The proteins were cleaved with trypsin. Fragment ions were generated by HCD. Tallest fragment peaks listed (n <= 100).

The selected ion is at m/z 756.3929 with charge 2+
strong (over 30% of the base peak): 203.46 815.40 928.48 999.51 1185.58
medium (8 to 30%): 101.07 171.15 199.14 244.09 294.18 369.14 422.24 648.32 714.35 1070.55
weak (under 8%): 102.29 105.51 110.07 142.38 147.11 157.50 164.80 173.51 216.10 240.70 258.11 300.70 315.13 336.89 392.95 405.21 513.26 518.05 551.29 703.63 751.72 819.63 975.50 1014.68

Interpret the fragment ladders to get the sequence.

The precursor, m/z 756.3929 with charge state 2+, has neutral mass 1510.771 Da.

y ladder from the C-terminus, baseline water + proton = 19.018:
y1 147.11: +128.09 = K
y2 294.18: +147.07 = F
y3 422.24: +128.06 = Q
y4 551.29: +129.05 = maybe E
y5 714.35: +163.06 = Y
y6 815.40: +101.05 = T
y7 928.48: +113.08 = L/I
y8 999.51: +71.03 = A
y9 1070.55: +71.04 = A
y10 1185.58: +115.03 = D
Remaining mass between the last y ion and MH+: 326.20 = unidentified residues

b ladder, starting at 1.007 for a proton, read from the N-terminus:
b2 199.14: +198.13 = maybe V + V
b 513.26: +314.12 = a gap that fits Q + W (order open)

Given the precursor mass, the b ion at 199.14 and the y ion at 1185.58 break bonds that are 128.07 apart: Q

From these steps alone: [198.13 Da]QDAALTY[129.05 Da]QFK. Each L may be isoleucine.

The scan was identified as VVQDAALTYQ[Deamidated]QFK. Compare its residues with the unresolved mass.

198.13: VV, 198.137 by calculation
129.05: Q[Deamidated], 129.043 by calculation
Calculated mass 1510.767 Da; observed 1510.771 Da.

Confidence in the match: 95%
Also possible: VVQDAALTYQQ[Deamidated]FK, 5%
Assignments, taking the likeliest candidate: [(101.07, "immonium Q"), (147.11, "y1+"), (171.15, "a2+"), (199.14, "b2+"), (216.10, "int. QD-CO"), (244.09, "int. QD"), (258.11, "int. Q[Deamidated]Q"), (294.18, "y2+"), (315.13, "int. QDA"), (405.21, "y3-NH3+"), (422.24, "y3+"), (513.26, "b5+"), (551.29, "y4+"), (648.32, "y11-H2O++"), (714.35, "y5+"), (815.40, "y6+"), (928.48, "y7+"), (999.51, "y8+"), (1070.55, "y9+"), (1185.58, "y10+")]